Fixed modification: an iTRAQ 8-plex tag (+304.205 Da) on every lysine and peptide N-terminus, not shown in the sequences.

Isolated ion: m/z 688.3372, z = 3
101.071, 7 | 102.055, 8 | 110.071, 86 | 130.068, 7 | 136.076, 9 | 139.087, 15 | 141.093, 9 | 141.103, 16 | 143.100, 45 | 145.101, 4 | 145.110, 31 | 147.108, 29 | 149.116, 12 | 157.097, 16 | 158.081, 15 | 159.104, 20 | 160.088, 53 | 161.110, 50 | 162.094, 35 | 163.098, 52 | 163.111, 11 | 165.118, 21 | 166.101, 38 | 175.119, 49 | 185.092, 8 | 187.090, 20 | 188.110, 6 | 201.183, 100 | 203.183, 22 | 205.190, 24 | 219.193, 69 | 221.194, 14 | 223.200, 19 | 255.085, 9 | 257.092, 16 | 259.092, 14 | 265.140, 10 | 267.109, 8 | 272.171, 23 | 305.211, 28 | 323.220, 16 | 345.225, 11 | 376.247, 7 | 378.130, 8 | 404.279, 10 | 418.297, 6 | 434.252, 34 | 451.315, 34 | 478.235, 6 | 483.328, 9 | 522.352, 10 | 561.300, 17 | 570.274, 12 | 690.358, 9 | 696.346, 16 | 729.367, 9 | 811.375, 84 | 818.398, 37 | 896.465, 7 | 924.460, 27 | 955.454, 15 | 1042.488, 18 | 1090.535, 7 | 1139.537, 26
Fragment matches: 175.119: y1 +R | 345.225: y3 +AV | 561.300: y5 +SE | 818.398: y7 +EQ | 955.454: y8 +H | 478.235: y8++ | 1042.488: y9 +S | 1139.537: y10 +P | 570.274: y10++ | 434.252: b1 +E | 696.346: b3 +FD | 811.375: b4 +D | 924.460: b5 +L | 1090.535: b7-H2O | 896.465: a5 | 378.130: int(FDD) | 101.071: imm(Q) | 102.055: imm(E) | 110.071: imm(H) | 305.211: whole tag
Putative IDs:
1. EFDDLPSHEQSEAVR: 0.99
PTMs: only the fixed ones
Monoisotopic mass: 2061.9910 Da
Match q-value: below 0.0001
Measured neutral mass: 2061.990 Da
Residues the ladder does not order: F2-D3, E9-Q10, S11-E12, A13-V14

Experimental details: The biological material was derived from Acanthochromis polyacanthus. Whole brain proteins from AllPrep flow-through, acetone precipitated, urea lysis, trypsin digestion, Sep-Pak desalting, iTRAQ 8-plex labelling of pooled samples, SCX fractionation into 15 fractions, nanoLC-MS/MS on Q Exactive HF, positive mode, top-10 HCD, three technical replicates. The sample: material: whole brain; time: juvenile, 5 weeks old; extract: protein, tryptic peptides, SCX fractionated; mixed channels: control and elevated CO2 (short-term, long-term, inter-generational) for sensitive and tolerant parental phenotypes. The digest was prepared with trypsin. Which instrument? Q Exactive HF.